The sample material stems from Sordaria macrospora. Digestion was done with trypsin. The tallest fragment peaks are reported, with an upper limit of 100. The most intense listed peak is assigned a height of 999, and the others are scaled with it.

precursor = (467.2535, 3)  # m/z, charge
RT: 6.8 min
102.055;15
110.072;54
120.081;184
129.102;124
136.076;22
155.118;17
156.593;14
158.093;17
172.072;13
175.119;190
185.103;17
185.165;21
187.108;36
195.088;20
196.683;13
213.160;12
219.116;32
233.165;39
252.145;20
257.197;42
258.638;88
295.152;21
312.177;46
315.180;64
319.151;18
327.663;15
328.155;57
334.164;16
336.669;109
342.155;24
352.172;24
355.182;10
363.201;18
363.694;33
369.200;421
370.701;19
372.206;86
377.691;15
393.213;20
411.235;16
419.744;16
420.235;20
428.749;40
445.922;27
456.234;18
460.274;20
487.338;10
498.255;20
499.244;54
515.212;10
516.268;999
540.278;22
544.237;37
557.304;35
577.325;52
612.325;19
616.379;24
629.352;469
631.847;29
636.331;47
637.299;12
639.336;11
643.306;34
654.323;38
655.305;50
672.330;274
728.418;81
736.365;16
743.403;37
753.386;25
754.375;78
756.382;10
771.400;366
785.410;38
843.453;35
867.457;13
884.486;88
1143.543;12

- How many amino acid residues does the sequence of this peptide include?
  Residue count: 12.

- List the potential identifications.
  {"KKGNEDVLFGHR": "high, 99%"}

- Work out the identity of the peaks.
  516.268: y_4 | 629.352: y_5 | 369.200: y_3 | 771.400: b_7 | 672.330: b_6 | 175.119: y_1 | 120.081: imm(F) | 129.102: b_2++ | 336.669: b_6++ | 258.638: y_4++ | 884.486: b_8 | 728.418: y_6 | 754.375: b_7-NH3 | 315.180: y_5++ | 328.155: b_6-NH3++ | 499.244: y_4-NH3 | 110.072: imm(H) | 655.305: b_6-NH3 | 636.331: y_11++ | 312.177: y_2 | 257.197: b_2 | 654.323: b_6-H2O | 743.403: a_7 | 843.453: y_7 | 557.304: b_5 | 753.386: b_7-H2O | 352.172: y_3-NH3 | 342.155: FGH internal | 540.278: b_5-NH3 | 185.165: VL-CO internal | 295.152: y_2-NH3 | 195.088: GH internal | 498.255: y_4-H2O | 612.325: y_5-NH3 | 158.093: y_1-NH3 | 185.103: y_3++ | 411.235: b_4-NH3 | 102.055: imm(E) | 377.691: b_7-NH3++ | 327.663: b_6-H2O++ | 156.593: y_2++ | 172.072: GN internal | 867.457: b_8-NH3 | 213.160: VL internal

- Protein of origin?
  Phosphoserine phosphatase (SMACR_04686, A0A8S8ZTF5), residues 51 to 62.